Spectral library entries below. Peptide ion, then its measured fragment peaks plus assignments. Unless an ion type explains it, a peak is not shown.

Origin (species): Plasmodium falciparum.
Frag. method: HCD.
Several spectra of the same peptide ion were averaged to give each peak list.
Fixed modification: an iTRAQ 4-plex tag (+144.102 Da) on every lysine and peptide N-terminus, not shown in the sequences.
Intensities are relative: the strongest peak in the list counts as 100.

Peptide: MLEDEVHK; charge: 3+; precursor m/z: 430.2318
<peaks>
> m/z=110.0714, y=53, ion=H immonium
> m/z=145.1080, y=31, ion=whole tag
> m/z=214.6410, y=64, ion=y2^2+
> m/z=215.1396, y=23, ion=y2^2+ iso1
> m/z=245.0773, y=5, ion=int. ED
> m/z=248.1562, y=5, ion=a1
> m/z=264.1749, y=8, ion=y3^2+
> m/z=276.1509, y=15, ion=b1
> m/z=291.2155, y=100, ion=y1
> m/z=319.6912, y=5, ion=y4-18^2+
> m/z=389.2356, y=9, ion=b2
> m/z=410.2658, y=7, ion=y2-18
> m/z=428.2750, y=50, ion=y2
> m/z=518.2770, y=20, ion=b3
> m/z=527.3453, y=4, ion=y3
> m/z=633.3046, y=59, ion=b4
> m/z=734.3525, y=5, ion=a5
> m/z=762.3474, y=27, ion=b5
> m/z=861.4166, y=4, ion=b6
</peaks>
How sure: 99%

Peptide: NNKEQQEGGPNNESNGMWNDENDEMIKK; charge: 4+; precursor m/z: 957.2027
<peaks>
> m/z=145.1093, y=37, ion=whole tag
> m/z=159.0929, y=58, ion=W immonium
> m/z=172.0732, y=11, ion=int. NG
> m/z=184.0731, y=13, ion=int. SN-18
> m/z=202.0836, y=13, ion=int. SN
> m/z=212.1045, y=27, ion=int. PN
> m/z=216.0991, y=12, ion=int. NE-28
> m/z=226.0839, y=13, ion=int. NE-18
> m/z=229.0945, y=24, ion=int. NN
> m/z=230.0789, y=13, ion=int. ND
> m/z=244.0945, y=11, ion=int. NE
> m/z=259.1057, y=13, ion=int. SNG
> m/z=259.1538, y=10, ion=b1
> m/z=291.2171, y=100, ion=y1
> m/z=326.1478, y=13, ion=int. PNN
> m/z=387.7231, y=18, ion=b4^2+
> m/z=404.2751, y=9, ion=y4^2+
> m/z=451.7534, y=27, ion=b5^2+
> m/z=459.7923, y=10, ion=y5-18^2+
> m/z=468.7970, y=19, ion=y5^2+
> m/z=515.7842, y=34, ion=b6^2+
> m/z=563.4174, y=66, ion=y2
> m/z=580.3054, y=27, ion=b7^2+
> m/z=608.8177, y=23, ion=b8^2+
> m/z=628.8165, y=11, ion=b9-17^2+
> m/z=637.3279, y=35, ion=b9^2+
> m/z=638.8485, y=13, ion=y8-18^2+
> m/z=645.3979, y=16, ion=b3
> m/z=647.8531, y=12, ion=y8^2+
> m/z=676.5024, y=22, ion=y3
> m/z=742.8774, y=16, ion=b11^2+
> m/z=762.3906, y=15, ion=y10^2+
> m/z=774.4418, y=27, ion=b4
> m/z=799.9000, y=14, ion=b12^2+
> m/z=807.5439, y=19, ion=y4
> m/z=855.4279, y=17, ion=y11^2+
> m/z=864.4211, y=11, ion=b13^2+
> m/z=902.5034, y=24, ion=b5
> m/z=936.5869, y=21, ion=y5
> m/z=1030.5615, y=18, ion=b6
> m/z=1051.6157, y=10, ion=y6
> m/z=1159.6079, y=12, ion=b7
> m/z=1165.6617, y=10, ion=y7
> m/z=1273.6534, y=13, ion=b9
</peaks>
How sure: 99%

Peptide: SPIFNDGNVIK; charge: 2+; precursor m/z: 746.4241
<peaks>
> m/z=145.1084, y=39, ion=whole tag
> m/z=183.1495, y=17, ion=int. PI-28
> m/z=204.1458, y=17, ion=a1
> m/z=211.1445, y=11, ion=int. PI
> m/z=232.1409, y=28, ion=b1
> m/z=271.1408, y=5, ion=int. GNV
> m/z=274.1886, y=3, ion=y1-17
> m/z=287.0990, y=3, ion=int. NDG
> m/z=291.2155, y=100, ion=y1
> m/z=301.1995, y=5, ion=a2
> m/z=358.2141, y=4, ion=int. PIF
> m/z=401.1428, y=3, ion=int. NDGN
> m/z=404.2998, y=52, ion=y2
> m/z=414.2841, y=13, ion=a3
> m/z=442.2791, y=27, ion=b3
> m/z=503.3683, y=13, ion=y3
> m/z=561.3528, y=7, ion=a4
> m/z=587.2841, y=7, ion=int. PIFND
> m/z=589.3486, y=11, ion=b4
> m/z=617.4115, y=6, ion=y4
> m/z=630.8586, y=11, ion=y10^2+
> m/z=674.4339, y=48, ion=y5
> m/z=703.3893, y=5, ion=b5
> m/z=737.4147, y=12, ion=precursor-18^2+
> m/z=737.9146, y=13, ion=precursor-17^2+
> m/z=789.4616, y=12, ion=y6
> m/z=818.4191, y=11, ion=b6
> m/z=903.5038, y=16, ion=y7
> m/z=989.4823, y=9, ion=b8
> m/z=1033.5516, y=3, ion=y8-17
> m/z=1050.5724, y=19, ion=y8
> m/z=1088.5531, y=5, ion=b9
> m/z=1163.6635, y=6, ion=y9
> m/z=1260.7113, y=16, ion=y10
</peaks>
How sure: 99%

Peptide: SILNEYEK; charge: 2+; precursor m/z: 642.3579
<peaks>
> m/z=136.0751, y=17, ion=Y immonium
> m/z=145.1083, y=37, ion=whole tag
> m/z=232.1405, y=29, ion=b1
> m/z=274.1872, y=41, ion=y1-17
> m/z=291.2144, y=100, ion=y1
> m/z=317.2285, y=6, ion=a2
> m/z=345.2241, y=12, ion=b2
> m/z=402.2449, y=26, ion=y2-18
> m/z=420.2564, y=19, ion=y2
> m/z=430.3148, y=8, ion=a3
> m/z=458.3087, y=11, ion=b3
> m/z=554.3417, y=15, ion=b4-18
> m/z=572.3527, y=16, ion=b4
> m/z=583.3207, y=34, ion=y3
> m/z=633.3491, y=7, ion=precursor-18^2+
> m/z=633.8430, y=20, ion=precursor-17^2+
> m/z=694.3527, y=10, ion=y4-18
> m/z=701.3954, y=11, ion=b5
> m/z=712.3643, y=13, ion=y4
> m/z=826.4037, y=31, ion=y5
> m/z=939.4907, y=16, ion=y6
> m/z=976.4677, y=33, ion=b7-17
</peaks>
How sure: 99%